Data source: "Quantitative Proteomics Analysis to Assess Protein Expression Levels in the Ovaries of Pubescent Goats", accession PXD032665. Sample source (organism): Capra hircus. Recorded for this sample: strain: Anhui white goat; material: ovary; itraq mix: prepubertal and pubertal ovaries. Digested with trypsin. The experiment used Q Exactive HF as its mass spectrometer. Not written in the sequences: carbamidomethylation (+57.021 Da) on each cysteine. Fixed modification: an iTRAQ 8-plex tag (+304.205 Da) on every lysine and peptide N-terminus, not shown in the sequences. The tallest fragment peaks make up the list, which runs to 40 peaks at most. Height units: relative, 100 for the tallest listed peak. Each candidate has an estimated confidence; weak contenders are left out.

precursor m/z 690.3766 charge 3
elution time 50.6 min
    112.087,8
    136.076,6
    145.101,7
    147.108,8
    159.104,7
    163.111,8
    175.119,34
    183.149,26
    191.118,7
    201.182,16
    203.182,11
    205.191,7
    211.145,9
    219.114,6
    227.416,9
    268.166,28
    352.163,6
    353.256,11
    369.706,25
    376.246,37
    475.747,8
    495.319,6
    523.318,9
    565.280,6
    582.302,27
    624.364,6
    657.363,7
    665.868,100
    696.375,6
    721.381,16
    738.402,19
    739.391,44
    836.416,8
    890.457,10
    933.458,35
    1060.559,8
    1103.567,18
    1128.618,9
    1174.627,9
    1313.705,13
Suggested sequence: AFTDPLGLPDRPFYR
Estimated confidence: firm
Modifications: only the fixed ones; Precursor mass error: +1.5 ppm; Matched intensity: 75%; Backbone bonds with an ion: 8 of 14; Order taken from the database: P5-L8, P9-D10, P12-Y14
Peaks accounted for:
m/z 112.087: immonium R-17
m/z 136.076: immonium Y
m/z 175.119: y1
m/z 183.149: internal PL-28
m/z 211.145: internal PL
m/z 268.166: internal PLG
m/z 369.706: y5^2
m/z 376.246: b1
m/z 475.747: y7^2
m/z 495.319: a2
m/z 523.318: b2
m/z 565.280: y4-17
m/z 582.302: y4
m/z 624.364: b3
m/z 665.868: y11^2
m/z 721.381: b4-18
m/z 738.402: y5
m/z 739.391: b4
m/z 933.458: y7-17
m/z 1103.567: y9-17
m/z 1313.705: b10-18